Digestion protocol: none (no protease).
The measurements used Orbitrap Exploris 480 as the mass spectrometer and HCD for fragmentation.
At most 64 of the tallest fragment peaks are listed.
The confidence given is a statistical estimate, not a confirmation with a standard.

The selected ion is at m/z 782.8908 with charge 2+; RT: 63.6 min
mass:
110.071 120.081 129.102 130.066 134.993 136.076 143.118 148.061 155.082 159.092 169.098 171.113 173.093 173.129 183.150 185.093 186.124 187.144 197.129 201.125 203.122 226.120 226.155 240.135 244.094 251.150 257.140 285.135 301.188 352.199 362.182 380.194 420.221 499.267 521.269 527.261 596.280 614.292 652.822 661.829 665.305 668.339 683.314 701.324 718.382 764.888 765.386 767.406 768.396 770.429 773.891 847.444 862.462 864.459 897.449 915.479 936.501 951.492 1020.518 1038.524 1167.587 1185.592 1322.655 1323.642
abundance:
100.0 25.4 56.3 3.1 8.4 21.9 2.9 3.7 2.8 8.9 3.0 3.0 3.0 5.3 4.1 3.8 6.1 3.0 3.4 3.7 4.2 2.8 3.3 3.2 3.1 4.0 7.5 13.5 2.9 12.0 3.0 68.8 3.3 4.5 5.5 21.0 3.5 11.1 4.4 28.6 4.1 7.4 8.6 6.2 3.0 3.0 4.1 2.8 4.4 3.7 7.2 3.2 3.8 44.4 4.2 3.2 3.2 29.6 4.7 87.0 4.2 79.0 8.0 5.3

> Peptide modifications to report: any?
Yes. Modification list: acetylation on the N-terminus.

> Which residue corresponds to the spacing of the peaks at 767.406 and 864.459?
They sit 97.053 apart, and that matches proline (P) (residue mass 97.053).

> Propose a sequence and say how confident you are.
[+42.0106]-SIHFSSPVFTSRSA, 0.99

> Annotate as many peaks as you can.
420.221 y4, 521.269 y5, 668.339 y6, 767.406 y7, 864.459 y8, 951.492 y9, 1038.524 y10, 1185.592 y11, 1322.655 y12, 661.829 y12^2, 380.194 b3, 527.261 b4, 614.292 b5, 701.324 b6, 897.449 b8, 1020.518 y10-H2O, 1167.587 y11-H2O, 652.822 y12-H2O^2, 362.182 b3-H2O, 596.280 b5-H2O, 683.314 b6-H2O, 352.199 a3, 499.267 a4, 773.891 precursor-H2O^2, 185.093 internal SP, 197.129 internal PV, 251.150 internal IH, 257.140 internal HF-CO, 285.135 internal HF, 110.071 imm H, 120.081 imm F

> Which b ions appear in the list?
b3, b4, b5, b6 and b8.

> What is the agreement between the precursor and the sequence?
A theoretical m/z of 782.8914 puts the error at -0.7 ppm.